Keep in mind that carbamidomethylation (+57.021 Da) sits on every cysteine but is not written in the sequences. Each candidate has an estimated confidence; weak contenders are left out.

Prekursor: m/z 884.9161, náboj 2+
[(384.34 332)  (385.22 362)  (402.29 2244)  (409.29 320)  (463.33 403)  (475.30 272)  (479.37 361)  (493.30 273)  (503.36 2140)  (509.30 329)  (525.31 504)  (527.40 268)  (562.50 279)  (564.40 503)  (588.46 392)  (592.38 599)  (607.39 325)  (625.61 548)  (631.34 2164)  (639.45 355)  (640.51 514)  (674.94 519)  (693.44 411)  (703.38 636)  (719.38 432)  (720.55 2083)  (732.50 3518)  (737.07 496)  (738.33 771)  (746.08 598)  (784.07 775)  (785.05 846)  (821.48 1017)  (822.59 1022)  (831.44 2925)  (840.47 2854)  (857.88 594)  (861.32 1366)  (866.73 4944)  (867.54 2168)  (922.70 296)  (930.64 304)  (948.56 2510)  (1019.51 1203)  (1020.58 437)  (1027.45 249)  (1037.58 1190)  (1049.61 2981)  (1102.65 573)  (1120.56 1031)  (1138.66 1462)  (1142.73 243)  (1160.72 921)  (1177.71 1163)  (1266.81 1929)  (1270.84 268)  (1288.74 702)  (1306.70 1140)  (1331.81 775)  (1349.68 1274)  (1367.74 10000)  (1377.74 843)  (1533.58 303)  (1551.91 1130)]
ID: YDIAEQTSETKTPSQA
Confidence in the match: firm, 99%
Calculated mass: 1767.8163 Da
Share of listed intensity explained: 67%
Backbone bonds with an ion: 12 of 15
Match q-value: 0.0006
Source protein: ATP-dependent Clp protease ATP-binding subunit ClpC (clpC, Q99W78)
Protein positions: 803-818
Precursor neutral mass: 1767.818 Da
Assignments: y4+ (402.29), y5+ +T (503.36), y6+ +K (631.34), y7+ +T (732.50), y9+ +SE (948.56), y10+ +T (1049.61), y10++ (525.31), y11+ +Q (1177.71), y12+ +E (1306.70), y13+ +A (1377.74), y14++ +I (746.08), b4+ (463.33), b5+ +E (592.38), b6+ +Q (720.55), b7+ +T (821.48), b9+ +SE (1037.58), b10+ +T (1138.66), b11+ +K (1266.81), b12+ +T (1367.74), b14+ +PS (1551.91), b15++ +Q (840.47), y4-H2O+ (384.34), y4-NH3+ (385.22), y9-H2O+ (930.64), y11-NH3+ (1160.72), y12-H2O+ (1288.74), b6-NH3+ (703.38), b9-H2O+ (1019.51), b10-H2O+ (1120.56), b12-H2O+ (1349.68), a5+ (564.40)

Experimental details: Sample species: Staphylococcus aureus subsp. aureus str. Newman. Sample details: strain: Newman; material: cells; medium: chemically defined medium without methionine; treatment: methionine addition after methionine deprivation; dose: 10 mM methionine. Digestion enzyme: trypsin. Low-resolution MS/MS; allow 0.5 m/z on fragment masses.